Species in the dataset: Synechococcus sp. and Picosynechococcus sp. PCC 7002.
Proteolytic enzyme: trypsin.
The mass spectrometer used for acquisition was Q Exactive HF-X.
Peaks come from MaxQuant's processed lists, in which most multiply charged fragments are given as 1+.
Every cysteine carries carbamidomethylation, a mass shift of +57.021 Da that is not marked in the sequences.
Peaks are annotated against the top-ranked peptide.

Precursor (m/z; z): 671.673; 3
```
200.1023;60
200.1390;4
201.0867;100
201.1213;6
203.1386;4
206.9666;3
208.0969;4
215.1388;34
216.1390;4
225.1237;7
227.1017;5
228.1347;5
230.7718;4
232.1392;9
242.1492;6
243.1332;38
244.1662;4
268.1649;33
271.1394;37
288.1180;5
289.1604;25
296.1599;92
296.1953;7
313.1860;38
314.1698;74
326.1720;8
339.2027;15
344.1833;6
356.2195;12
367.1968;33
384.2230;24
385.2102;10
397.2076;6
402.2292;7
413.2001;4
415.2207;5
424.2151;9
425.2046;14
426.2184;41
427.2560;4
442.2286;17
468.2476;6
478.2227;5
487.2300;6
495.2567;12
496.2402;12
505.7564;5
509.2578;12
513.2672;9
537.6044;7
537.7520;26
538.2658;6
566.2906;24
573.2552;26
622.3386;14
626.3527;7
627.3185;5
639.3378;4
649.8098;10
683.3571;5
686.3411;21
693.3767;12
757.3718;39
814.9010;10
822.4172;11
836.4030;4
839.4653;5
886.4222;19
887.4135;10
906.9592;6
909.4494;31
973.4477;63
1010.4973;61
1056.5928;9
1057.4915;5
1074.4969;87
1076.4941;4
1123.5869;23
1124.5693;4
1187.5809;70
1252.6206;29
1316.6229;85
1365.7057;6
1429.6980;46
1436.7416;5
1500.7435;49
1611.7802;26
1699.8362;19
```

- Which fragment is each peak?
  y2 232.1392; y3 289.1604; y4 426.2184; y5 573.2552; y6 686.3411; y7 757.3718; y8 886.4222; y9 973.4477; y9²⁺ 487.2300; y10 1074.4969; y10²⁺ 537.7520; y11 1187.5809; y12 1316.6229; y13 1429.6980; y14 1500.7435; y15²⁺ 814.9010; y16 1699.8362; y17²⁺ 906.9592; b2 201.0867; b3 314.1698; b4 385.2102; b5 513.2672; y5-CH4SO 509.2578; y6-CH4SO 622.3386; y7-CH4SO 693.3767; y8-CH4SO 822.4172; y9-CH4SO 909.4494; y9-H2O²⁺ 478.2227; y10-CH4SO 1010.4973; y10-CH4SO²⁺ 505.7564; y11-CH4SO 1123.5869; y12-CH4SO 1252.6206; y12-H2O²⁺ 649.8098; y13-CH4SO 1365.7057; y14-CH4SO 1436.7416; y15-NH3 1611.7802; b3-H2O 296.1599; b4-H2O 367.1968; b5-H2O 495.2567; b5-NH3 496.2402; b6-H2O 566.2906; AQ internal 200.1023; IT internal 215.1388; IE-H2O internal 225.1237; IE internal 243.1332; AQA internal 271.1394; SEA internal 288.1180; LAQ internal 313.1860; EIT-H2O internal 326.1720; EIT internal 344.1833; IEI internal 356.2195; ALAQ internal 384.2230; AIEI internal 427.2560; QAIE internal 442.2286

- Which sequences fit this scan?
  EALAQAIEITSEALM(+15.99)HGGR, 0.99